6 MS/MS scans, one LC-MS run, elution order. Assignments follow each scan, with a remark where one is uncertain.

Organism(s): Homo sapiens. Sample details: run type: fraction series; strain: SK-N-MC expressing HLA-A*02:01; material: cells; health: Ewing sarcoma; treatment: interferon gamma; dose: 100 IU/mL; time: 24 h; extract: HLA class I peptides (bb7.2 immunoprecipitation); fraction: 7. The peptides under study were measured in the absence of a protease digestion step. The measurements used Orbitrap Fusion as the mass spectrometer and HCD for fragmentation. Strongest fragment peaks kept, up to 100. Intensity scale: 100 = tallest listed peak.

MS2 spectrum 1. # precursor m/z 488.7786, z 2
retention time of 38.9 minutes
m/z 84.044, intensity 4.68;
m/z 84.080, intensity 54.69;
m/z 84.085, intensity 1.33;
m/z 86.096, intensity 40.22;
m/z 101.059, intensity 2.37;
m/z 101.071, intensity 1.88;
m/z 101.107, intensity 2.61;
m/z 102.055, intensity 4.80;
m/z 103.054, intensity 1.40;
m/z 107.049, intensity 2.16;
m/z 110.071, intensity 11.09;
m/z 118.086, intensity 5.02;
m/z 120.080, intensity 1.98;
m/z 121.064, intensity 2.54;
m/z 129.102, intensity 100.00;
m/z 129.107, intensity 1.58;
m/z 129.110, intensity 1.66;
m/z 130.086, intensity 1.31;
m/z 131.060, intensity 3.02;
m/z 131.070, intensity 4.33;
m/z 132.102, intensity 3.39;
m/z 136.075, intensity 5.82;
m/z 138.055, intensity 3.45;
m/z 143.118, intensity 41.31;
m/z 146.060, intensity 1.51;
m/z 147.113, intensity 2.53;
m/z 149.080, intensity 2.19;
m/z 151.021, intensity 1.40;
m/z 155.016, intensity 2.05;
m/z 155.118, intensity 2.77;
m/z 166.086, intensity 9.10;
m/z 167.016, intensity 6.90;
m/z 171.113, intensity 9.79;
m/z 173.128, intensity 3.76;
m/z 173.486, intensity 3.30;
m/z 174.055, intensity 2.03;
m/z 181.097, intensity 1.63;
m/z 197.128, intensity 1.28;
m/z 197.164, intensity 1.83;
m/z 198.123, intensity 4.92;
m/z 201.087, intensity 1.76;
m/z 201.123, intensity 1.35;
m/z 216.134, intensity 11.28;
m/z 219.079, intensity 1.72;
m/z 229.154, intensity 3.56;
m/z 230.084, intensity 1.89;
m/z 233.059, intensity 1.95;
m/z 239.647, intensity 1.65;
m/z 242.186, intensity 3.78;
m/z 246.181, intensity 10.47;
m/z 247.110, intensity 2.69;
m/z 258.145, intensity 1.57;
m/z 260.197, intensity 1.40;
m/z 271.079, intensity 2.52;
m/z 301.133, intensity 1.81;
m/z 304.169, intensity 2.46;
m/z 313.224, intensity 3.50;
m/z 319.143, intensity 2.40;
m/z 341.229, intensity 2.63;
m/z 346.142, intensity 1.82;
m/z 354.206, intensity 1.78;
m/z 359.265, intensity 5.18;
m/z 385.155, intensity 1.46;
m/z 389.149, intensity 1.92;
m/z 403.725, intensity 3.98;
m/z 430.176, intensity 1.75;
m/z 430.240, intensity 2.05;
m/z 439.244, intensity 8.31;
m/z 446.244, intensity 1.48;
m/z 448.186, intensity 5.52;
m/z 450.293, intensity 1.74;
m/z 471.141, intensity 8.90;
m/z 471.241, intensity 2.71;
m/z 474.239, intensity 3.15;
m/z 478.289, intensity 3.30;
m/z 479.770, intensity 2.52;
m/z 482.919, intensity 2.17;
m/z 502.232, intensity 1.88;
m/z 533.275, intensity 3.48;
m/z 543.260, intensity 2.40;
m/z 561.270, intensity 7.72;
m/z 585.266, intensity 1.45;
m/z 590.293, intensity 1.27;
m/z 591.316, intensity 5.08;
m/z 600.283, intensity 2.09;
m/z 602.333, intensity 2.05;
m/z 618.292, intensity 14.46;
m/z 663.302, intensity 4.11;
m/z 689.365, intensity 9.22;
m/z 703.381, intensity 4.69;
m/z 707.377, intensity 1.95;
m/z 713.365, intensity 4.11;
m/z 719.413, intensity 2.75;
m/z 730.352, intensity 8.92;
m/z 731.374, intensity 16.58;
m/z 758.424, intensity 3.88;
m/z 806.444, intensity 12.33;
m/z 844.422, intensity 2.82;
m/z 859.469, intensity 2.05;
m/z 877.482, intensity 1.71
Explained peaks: {"118.086": "y1 +V", "246.181": "y2 +K", "359.265": "y3 +I", "591.316": "y5 +CE", "719.413": "y6 +K", "806.444": "y7 +S", "403.725": "y7²⁺", "171.113": "b2 +GL", "258.145": "b3 +S", "618.292": "b6 +KCE", "731.374": "b7 +I", "859.469": "b8 +K", "430.240": "b8²⁺", "229.154": "y2-NH3", "471.241": "b5-H2O", "600.283": "b6-H2O", "301.133": "b6-NH3²⁺", "713.365": "b7-H2O", "143.118": "a2", "590.293": "a6", "703.381": "a7", "479.770": "precursor-H2O²⁺", "319.143": "internal SKC", "346.142": "internal CEI", "448.186": "internal SKCE", "474.239": "internal KCEI", "84.044": "E-H2O immonium", "84.080": "K-NH3 immonium", "86.096": "L/I immonium", "101.107": "K immonium", "102.055": "E immonium"}
First choice: GLSKCEIKV, very strong
Source protein: Heterogeneous nuclear ribonucleoprotein D0 (HNRNPD, Q14103)
Organism: Homo sapiens
Neutral mass: 975.543 Da
Order taken from the database: G1-L2, C5-E6

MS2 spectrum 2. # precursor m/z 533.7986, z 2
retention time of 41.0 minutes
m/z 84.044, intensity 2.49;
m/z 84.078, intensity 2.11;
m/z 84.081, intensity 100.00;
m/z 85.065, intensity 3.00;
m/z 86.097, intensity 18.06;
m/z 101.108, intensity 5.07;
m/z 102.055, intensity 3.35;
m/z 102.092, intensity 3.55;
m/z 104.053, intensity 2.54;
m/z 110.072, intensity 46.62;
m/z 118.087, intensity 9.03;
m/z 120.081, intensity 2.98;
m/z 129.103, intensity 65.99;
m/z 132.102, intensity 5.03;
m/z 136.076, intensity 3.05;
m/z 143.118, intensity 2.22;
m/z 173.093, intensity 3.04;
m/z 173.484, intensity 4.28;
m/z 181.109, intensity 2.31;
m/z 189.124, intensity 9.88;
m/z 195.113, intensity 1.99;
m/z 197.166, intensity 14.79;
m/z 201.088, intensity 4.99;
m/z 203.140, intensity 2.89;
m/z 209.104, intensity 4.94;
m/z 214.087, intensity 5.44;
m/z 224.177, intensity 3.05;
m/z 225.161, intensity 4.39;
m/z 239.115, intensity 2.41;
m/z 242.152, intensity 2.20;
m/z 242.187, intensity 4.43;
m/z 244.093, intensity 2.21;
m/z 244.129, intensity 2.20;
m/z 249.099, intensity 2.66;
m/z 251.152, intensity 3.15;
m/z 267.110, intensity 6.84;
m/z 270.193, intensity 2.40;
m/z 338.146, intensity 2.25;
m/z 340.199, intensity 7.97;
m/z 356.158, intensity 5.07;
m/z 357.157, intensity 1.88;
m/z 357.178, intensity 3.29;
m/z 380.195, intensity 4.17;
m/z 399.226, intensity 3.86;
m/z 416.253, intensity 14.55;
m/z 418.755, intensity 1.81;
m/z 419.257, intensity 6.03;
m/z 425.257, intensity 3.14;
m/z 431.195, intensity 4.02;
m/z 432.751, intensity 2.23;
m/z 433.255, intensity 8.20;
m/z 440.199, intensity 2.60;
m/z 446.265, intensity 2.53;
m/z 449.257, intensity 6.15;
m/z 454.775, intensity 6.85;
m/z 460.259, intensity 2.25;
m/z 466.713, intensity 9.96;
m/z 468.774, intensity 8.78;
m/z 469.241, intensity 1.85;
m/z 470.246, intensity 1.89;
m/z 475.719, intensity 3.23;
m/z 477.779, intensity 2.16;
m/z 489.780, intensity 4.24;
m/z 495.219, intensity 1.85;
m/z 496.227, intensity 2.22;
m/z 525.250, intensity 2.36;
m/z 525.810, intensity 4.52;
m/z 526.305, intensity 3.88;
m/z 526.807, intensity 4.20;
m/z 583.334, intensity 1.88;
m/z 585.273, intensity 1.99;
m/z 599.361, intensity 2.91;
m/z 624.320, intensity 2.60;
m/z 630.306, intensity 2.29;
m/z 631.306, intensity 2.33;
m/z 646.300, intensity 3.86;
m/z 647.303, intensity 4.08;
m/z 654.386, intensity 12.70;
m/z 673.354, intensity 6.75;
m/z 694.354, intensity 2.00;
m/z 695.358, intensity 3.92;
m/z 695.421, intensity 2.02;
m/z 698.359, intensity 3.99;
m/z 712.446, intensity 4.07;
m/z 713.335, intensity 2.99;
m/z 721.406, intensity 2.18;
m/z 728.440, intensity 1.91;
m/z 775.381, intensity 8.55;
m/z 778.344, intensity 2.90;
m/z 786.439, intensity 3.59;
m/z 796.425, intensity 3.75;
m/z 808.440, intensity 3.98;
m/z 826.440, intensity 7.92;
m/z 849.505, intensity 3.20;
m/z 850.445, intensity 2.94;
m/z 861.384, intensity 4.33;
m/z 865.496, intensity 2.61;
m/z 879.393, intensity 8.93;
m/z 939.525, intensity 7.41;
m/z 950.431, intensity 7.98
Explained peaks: {"356.158": "y3 +HEA", "469.241": "y4 +L", "242.187": "b2 +KL", "201.088": "y2-H2O", "338.146": "y3-H2O", "224.177": "b2-H2O", "225.161": "b2-NH3", "101.108": "a1", "84.044": "E-H2O immonium", "84.081": "K-NH3 immonium", "86.097": "L/I immonium", "102.055": "E immonium", "110.072": "H immonium"}
First choice: KLQDLLHEA, moderate
Neutral mass: 1065.583 Da

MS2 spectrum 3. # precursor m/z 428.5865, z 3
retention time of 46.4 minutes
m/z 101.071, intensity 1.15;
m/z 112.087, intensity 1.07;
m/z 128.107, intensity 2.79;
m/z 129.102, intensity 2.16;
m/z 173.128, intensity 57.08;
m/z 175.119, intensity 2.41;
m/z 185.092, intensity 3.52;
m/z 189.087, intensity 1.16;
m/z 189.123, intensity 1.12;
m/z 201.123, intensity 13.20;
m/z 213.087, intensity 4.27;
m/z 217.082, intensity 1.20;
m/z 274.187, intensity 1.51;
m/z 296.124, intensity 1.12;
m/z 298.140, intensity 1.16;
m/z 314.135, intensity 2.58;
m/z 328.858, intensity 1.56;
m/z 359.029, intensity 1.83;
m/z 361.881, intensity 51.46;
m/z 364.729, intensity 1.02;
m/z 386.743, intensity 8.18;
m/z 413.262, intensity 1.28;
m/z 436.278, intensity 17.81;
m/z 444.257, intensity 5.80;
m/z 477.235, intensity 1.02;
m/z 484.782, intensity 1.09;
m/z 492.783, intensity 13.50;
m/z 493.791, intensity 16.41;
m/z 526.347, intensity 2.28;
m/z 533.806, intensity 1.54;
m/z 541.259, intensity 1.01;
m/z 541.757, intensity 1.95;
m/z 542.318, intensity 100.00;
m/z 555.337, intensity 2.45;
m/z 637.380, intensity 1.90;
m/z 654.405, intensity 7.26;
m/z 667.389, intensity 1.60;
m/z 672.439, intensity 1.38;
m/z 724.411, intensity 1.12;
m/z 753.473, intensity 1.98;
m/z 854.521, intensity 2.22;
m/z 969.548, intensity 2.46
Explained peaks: {"274.187": "y2 +RV", "436.278": "y7²⁺", "493.791": "y8²⁺ +D", "542.318": "y9²⁺ +P", "361.881": "y9³⁺", "201.123": "b2 +SL", "413.262": "y3-NH3", "526.347": "y4-NH3", "654.405": "y5-NH3", "753.473": "y6-NH3", "854.521": "y7-NH3", "969.548": "y8-NH3", "484.782": "y8-H2O²⁺", "533.806": "y9-NH3²⁺", "173.128": "a2", "185.092": "internal PD-CO", "189.087": "internal DT-CO", "213.087": "internal PD", "217.082": "internal DT", "296.124": "internal PDT-H2O", "314.135": "internal PDT", "541.259": "internal PDTVQ", "101.071": "Q immonium", "112.087": "R-NH3 immonium"}
First choice: SLPDTVQIRRV, strong
Source protein: Eukaryotic translation initiation factor 6 (EIF6, P56537)
Organism: Homo sapiens
Neutral mass: 1282.738 Da
Order taken from the database: S1-L2, T5-R9, R10-V11

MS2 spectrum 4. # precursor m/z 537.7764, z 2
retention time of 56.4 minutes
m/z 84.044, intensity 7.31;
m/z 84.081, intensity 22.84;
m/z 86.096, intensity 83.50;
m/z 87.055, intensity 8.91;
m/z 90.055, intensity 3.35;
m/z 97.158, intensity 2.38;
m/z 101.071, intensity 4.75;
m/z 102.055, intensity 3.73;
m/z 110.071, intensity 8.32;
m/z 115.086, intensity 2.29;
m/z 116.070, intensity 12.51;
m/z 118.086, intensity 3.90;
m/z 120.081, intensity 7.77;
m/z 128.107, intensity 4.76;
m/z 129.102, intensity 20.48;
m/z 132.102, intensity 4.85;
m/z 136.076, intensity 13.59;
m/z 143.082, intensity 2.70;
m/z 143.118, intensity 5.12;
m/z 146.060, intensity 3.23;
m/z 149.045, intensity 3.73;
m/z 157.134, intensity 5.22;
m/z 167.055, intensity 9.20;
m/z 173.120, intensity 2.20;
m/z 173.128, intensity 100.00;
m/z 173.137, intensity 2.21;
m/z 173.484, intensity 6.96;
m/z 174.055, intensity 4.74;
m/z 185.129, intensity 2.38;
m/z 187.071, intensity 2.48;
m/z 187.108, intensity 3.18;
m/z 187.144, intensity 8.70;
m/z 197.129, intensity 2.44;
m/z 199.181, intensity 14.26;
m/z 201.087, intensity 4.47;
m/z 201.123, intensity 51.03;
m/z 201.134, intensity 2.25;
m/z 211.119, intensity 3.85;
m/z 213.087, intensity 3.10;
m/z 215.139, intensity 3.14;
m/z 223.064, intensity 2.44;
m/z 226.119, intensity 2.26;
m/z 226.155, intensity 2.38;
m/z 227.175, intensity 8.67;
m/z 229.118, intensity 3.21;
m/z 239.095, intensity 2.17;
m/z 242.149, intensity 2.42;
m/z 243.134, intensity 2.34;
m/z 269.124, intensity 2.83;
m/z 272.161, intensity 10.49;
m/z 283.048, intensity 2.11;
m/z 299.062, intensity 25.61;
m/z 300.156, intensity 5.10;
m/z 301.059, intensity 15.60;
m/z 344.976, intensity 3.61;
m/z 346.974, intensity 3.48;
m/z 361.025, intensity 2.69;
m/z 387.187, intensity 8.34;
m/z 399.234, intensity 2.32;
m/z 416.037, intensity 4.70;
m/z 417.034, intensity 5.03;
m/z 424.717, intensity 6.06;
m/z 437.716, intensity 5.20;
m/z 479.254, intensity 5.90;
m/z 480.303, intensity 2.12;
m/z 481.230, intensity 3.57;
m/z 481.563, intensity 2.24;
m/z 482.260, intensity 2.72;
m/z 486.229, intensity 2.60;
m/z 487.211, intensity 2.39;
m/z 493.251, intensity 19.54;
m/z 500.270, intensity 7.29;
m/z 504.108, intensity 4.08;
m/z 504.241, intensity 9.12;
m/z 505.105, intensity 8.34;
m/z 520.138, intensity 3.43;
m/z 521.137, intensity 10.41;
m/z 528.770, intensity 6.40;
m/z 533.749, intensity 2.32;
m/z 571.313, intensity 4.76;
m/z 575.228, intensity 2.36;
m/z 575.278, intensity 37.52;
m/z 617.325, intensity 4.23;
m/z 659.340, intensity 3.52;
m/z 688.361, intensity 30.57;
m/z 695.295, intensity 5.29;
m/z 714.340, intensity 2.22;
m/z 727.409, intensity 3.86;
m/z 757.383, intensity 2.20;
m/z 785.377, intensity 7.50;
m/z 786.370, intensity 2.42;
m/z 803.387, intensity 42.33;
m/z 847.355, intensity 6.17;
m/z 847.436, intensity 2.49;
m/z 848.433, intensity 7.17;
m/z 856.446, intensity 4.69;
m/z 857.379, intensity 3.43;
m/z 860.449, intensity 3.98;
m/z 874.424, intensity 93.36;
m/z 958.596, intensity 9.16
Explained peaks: {"90.055": "y1 +A", "504.241": "y4 +REE", "575.278": "y5 +A", "688.361": "y6 +I", "803.387": "y7 +D", "874.424": "y8 +A", "437.716": "y8²⁺", "201.123": "b2 +SL", "272.161": "b3 +A", "387.187": "b4 +D", "500.270": "b5 +I", "571.313": "b6 +A", "727.409": "b7 +R", "856.446": "b8 +E", "493.251": "b9²⁺ +E", "201.087": "y2-H2O", "486.229": "y4-H2O", "487.211": "y4-NH3", "785.377": "y7-H2O", "786.370": "y7-NH3", "482.260": "b5-H2O", "173.128": "a2", "528.770": "precursor-H2O²⁺", "157.134": "internal LA-CO", "185.129": "internal LA", "187.071": "internal AD", "229.118": "internal DI", "300.156": "internal LAD", "84.044": "E-H2O immonium", "86.096": "L/I immonium", "102.055": "E immonium"}
First choice: SLADIAREEA, very strong
Source protein: Proteasome subunit alpha type-3 (PSMA3, P25788)
Organism: Homo sapiens
Neutral mass: 1073.538 Da
Order taken from the database: S1-L2

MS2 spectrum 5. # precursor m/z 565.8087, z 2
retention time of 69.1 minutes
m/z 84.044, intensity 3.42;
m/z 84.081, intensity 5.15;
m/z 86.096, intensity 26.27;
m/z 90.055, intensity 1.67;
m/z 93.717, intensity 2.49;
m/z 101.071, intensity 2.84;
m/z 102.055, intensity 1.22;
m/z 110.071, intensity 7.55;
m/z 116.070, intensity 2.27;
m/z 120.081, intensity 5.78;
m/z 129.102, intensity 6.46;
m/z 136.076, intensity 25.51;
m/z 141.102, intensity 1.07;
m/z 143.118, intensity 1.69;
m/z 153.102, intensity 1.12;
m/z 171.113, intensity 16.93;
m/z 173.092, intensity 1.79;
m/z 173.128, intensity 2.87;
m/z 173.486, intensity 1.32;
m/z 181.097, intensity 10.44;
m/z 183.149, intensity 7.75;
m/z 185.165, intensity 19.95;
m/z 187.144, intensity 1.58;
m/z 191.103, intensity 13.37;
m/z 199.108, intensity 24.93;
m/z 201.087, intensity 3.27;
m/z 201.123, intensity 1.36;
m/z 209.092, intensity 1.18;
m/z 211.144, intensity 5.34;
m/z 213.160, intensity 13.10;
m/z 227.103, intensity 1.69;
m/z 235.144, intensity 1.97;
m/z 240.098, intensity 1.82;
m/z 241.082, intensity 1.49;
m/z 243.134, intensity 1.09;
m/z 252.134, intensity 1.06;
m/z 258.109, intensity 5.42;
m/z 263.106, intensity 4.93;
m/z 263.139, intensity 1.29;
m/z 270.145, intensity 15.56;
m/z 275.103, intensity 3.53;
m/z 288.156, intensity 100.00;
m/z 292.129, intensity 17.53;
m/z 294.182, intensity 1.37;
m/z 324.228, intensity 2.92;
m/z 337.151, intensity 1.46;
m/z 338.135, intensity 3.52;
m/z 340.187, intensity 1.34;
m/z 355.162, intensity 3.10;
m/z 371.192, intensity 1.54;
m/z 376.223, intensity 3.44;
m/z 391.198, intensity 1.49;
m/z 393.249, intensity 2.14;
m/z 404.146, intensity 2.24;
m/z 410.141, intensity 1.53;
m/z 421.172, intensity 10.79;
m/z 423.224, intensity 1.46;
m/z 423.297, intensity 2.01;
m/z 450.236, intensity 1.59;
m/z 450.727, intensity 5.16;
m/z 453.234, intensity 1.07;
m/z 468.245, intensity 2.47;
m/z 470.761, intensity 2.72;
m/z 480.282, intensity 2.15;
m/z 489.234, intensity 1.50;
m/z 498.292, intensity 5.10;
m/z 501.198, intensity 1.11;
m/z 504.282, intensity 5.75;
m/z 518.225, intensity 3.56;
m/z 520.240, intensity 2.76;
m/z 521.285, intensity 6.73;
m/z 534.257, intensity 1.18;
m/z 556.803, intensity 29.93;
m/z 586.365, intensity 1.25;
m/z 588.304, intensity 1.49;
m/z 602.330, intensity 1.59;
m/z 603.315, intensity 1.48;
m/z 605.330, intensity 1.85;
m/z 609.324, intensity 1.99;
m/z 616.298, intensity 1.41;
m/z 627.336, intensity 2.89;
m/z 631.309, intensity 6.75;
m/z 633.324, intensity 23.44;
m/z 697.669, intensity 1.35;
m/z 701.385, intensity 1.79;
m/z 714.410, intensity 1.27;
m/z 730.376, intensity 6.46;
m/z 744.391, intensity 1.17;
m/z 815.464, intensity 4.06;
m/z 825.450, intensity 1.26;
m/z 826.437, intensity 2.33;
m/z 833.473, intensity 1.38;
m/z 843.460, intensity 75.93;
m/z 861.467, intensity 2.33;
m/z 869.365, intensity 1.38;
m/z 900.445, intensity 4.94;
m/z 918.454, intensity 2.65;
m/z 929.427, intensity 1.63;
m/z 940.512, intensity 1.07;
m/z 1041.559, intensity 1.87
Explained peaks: {"90.055": "y1 +A", "191.103": "y2 +T", "288.156": "y3 +P", "498.292": "y5 +PI", "627.336": "y6 +E", "918.454": "y8 +YQ", "213.160": "b2 +LV", "376.223": "b3 +Y", "504.282": "b4 +Q", "633.324": "b5 +E", "730.376": "b6 +P", "843.460": "b7 +I", "940.512": "b8 +P", "1041.559": "b9 +T", "173.092": "y2-H2O", "270.145": "y3-H2O", "480.282": "y5-H2O", "609.324": "y6-H2O", "900.445": "y8-H2O", "616.298": "b5-NH3", "825.450": "b7-H2O", "826.437": "b7-NH3", "185.165": "a2", "605.330": "a5", "815.464": "a7", "556.803": "precursor-H2O²⁺", "171.113": "internal PT-CO", "181.097": "internal PT-H2O", "183.149": "internal PI-CO", "199.108": "internal PT", "209.092": "internal EP-H2O", "211.144": "internal PI", "227.103": "internal EP", "235.144": "internal VY-CO", "240.098": "internal QE-H2O", "258.109": "internal QE", "263.139": "internal VY", "292.129": "internal YQ", "337.151": "internal QEP-H2O", "340.187": "internal EPI", "355.162": "internal QEP", "391.198": "internal VYQ", "421.172": "internal YQE", "468.245": "internal QEPI", "518.225": "internal YQEP", "520.240": "internal VYQE", "84.044": "E-H2O immonium", "86.096": "L/I immonium", "101.071": "Q immonium", "102.055": "E immonium", "136.076": "Y immonium"}
First choice: LVYQEPIPTA, very strong
Source protein: Proteasome subunit alpha type-2 (PSMA2, P25787)
Organism: Homo sapiens
Neutral mass: 1129.603 Da
Order taken from the database: L1-V2

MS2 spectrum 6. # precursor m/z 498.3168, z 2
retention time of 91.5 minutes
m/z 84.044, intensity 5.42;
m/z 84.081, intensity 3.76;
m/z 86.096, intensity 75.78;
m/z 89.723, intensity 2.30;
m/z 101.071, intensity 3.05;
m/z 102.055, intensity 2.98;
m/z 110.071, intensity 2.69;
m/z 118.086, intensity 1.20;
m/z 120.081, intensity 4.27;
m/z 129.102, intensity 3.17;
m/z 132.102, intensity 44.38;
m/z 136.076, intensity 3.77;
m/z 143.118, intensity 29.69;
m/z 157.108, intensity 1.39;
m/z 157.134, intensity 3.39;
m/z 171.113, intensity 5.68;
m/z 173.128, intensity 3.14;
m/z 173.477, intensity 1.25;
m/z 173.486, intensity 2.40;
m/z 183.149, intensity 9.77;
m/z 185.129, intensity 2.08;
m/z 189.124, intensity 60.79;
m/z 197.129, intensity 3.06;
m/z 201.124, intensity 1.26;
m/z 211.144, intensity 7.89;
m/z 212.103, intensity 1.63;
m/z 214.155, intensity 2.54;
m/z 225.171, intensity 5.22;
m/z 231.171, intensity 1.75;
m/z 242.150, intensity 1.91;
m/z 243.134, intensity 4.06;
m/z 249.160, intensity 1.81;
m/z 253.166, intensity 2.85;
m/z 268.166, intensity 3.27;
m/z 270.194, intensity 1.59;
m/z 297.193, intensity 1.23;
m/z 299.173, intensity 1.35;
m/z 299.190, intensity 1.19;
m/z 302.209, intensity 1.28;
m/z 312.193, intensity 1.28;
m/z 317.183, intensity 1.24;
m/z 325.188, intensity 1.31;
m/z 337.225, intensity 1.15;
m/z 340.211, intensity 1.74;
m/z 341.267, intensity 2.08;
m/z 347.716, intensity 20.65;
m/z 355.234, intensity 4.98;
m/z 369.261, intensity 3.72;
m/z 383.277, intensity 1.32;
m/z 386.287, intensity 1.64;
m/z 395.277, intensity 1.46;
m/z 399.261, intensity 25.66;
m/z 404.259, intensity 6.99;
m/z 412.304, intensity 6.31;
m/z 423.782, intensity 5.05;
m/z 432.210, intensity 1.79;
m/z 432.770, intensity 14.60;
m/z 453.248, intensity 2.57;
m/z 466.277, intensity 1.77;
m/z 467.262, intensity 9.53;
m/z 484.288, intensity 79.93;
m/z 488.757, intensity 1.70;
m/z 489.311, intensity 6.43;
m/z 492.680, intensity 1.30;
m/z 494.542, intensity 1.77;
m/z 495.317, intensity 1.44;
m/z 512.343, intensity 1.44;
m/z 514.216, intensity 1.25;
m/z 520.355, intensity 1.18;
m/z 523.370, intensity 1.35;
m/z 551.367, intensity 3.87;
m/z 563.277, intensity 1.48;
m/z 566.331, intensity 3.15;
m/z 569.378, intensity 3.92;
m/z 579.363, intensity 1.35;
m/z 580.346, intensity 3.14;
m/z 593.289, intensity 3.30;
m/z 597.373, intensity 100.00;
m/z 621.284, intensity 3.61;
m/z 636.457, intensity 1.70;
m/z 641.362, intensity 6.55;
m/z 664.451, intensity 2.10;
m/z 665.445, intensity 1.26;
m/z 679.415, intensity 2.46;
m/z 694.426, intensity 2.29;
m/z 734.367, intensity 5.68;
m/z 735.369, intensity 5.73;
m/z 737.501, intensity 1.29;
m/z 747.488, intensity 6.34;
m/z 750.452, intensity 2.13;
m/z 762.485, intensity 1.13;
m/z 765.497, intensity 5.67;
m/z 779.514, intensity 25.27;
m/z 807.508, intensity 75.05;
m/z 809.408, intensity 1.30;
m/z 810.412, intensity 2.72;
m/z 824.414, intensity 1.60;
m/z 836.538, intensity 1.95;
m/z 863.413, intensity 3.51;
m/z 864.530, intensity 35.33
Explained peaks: {"132.102": "y1 +L", "189.124": "y2 +G", "302.209": "y3 +L", "399.261": "y4 +P", "512.343": "y5 +L", "270.194": "b2 +RL", "369.261": "b3 +V", "484.288": "b4 +D", "597.373": "b5 +L", "299.190": "b5²⁺", "694.426": "b6 +P", "347.716": "b6²⁺", "807.508": "b7 +L", "404.259": "b7²⁺", "864.530": "b8 +G", "432.770": "b8²⁺", "171.113": "y2-H2O", "253.166": "b2-NH3", "466.277": "b4-H2O", "467.262": "b4-NH3", "579.363": "b5-H2O", "580.346": "b5-NH3", "341.267": "a3", "569.378": "a5", "779.514": "a7", "836.538": "a8", "489.311": "precursor-H2O²⁺", "183.149": "internal LP-CO", "211.144": "internal LP", "268.166": "internal PLG", "86.096": "L/I immonium"}
First choice: RLVDLPLGL, very strong
Source protein: E3 ubiquitin-protein ligase TRIP12 (TRIP12, Q14669)
Organism: Homo sapiens
Neutral mass: 994.619 Da
Order taken from the database: R1-L2
Looks chimeric with: QLLPGGLQGL/2 at m/z 498.30, with b2 242.150, y3 317.183, b3 355.234, b6 566.331, y7 641.362, b7 679.415